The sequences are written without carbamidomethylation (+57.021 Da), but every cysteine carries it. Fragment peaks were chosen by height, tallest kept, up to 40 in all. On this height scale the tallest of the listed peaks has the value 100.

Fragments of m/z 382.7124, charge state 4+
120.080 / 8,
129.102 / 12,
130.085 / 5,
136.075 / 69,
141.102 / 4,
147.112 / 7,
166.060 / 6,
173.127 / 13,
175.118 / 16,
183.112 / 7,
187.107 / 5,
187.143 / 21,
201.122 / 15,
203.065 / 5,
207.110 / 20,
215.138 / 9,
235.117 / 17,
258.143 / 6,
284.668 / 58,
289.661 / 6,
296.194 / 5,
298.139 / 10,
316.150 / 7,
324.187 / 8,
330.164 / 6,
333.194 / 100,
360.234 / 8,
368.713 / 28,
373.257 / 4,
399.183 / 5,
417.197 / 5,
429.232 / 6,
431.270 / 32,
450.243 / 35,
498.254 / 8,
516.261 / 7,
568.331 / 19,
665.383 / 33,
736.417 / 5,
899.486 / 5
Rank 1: VTLDSLYAPHAGKR
How sure: secure
Formula: C68H110N20O20
Cleavages seen: 10 of 13
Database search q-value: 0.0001
Residues the ladder does not order: V1-T2, L3-D4, G12-K13
Peaks accounted for:
136.075	Imm-Y
173.127	a2
175.118	y1
183.112	b2-H2O
187.143	int(TL-CO)
201.122	b2
203.065	int(DS)
215.138	int(TL)
235.117	int(PH)
284.668	y5++
296.194	b3-H2O
298.139	int(LDS-H2O)
316.150	int(LDS)
330.164	int(TLD)
333.194	y6++
360.234	y3
368.713	y7++
417.197	int(TLDS)
429.232	b4
431.270	y4
450.243	y8++
498.254	b5-H2O
516.261	b5
568.331	y5
665.383	y6
736.417	y7
899.486	y8

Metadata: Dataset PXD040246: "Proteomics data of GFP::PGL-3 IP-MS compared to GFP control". The sample is from Caenorhabditis elegans. Recorded for this sample: material: embryos; treatment: heat stress (26 °C); extract: GFP-Trap immunoprecipitation. Proteins were digested with trypsin. Acquisition: HCD on Orbitrap Exploris 480.